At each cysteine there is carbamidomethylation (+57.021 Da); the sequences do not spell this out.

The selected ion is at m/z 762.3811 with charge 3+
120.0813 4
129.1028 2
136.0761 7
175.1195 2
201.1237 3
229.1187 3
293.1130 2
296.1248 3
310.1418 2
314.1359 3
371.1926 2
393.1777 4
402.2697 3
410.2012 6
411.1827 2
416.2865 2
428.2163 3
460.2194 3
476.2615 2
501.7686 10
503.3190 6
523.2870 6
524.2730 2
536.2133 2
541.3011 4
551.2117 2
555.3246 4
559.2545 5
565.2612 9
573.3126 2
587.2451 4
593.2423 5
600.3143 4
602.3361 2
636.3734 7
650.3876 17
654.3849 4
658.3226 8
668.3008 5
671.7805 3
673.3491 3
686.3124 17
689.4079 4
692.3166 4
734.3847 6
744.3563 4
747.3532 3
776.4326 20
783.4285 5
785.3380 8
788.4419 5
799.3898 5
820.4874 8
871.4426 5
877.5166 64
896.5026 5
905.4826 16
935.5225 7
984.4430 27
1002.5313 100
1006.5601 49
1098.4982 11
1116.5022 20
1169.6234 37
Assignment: VCFEGPPDTLYEGGIFTAALK
Confidence: 0.90
Next best: nothing close
Modifications: only the fixed ones
Precursor error: +5.6 ppm
Intensity explained: 41%
Order taken from the database: V1-E4, P6-L10, G14-I15, A18-K21
Assigned peaks:
120.0813 4 imm(F)
129.1028 2 y1-H2O
136.0761 7 imm(Y)
175.1195 2 ?
201.1237 3 ?
229.1187 3 ?
293.1130 2 ?
296.1248 3 PDT-H2O internal
310.1418 2 PPD internal
314.1359 3 PDT internal
371.1926 2 ?
393.1777 4 ?
402.2697 3 y4
410.2012 6 ?
411.1827 2 ?
416.2865 2 ?
428.2163 3 ?
460.2194 3 ?
476.2615 2 ?
501.7686 10 ?
503.3190 6 y5
523.2870 6 ?
524.2730 2 PPDTL internal
536.2133 2 b4
541.3011 4 ?
551.2117 2 ?
555.3246 4 ?
559.2545 5 ?
565.2612 9 ?
573.3126 2 ?
587.2451 4 ?
593.2423 5 b5
600.3143 4 ?
602.3361 2 ?
636.3734 7 ?
650.3876 17 y6
654.3849 4 ?
658.3226 8 ?
668.3008 5 ?
671.7805 3 ?
673.3491 3 ?
686.3124 17 ?
689.4079 4 ?
692.3166 4 ?
734.3847 6 ?
744.3563 4 ?
747.3532 3 ?
776.4326 20 ?
783.4285 5 ?
785.3380 8 ?
788.4419 5 ?
799.3898 5 ?
820.4874 8 y8
871.4426 5 ?
877.5166 64 y9
896.5026 5 ?
905.4826 16 ?
935.5225 7 ?
984.4430 27 ?
1002.5313 100 ?
1006.5601 49 y10
1098.4982 11 b10-H2O
1116.5022 20 b10
1169.6234 37 y11

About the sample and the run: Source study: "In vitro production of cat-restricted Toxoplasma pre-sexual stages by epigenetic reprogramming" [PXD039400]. Organisms in this study: Homo sapiens and Toxoplasma gondii RH. Protein digestion was performed with trypsin. The spectra were recorded on Q Exactive HF.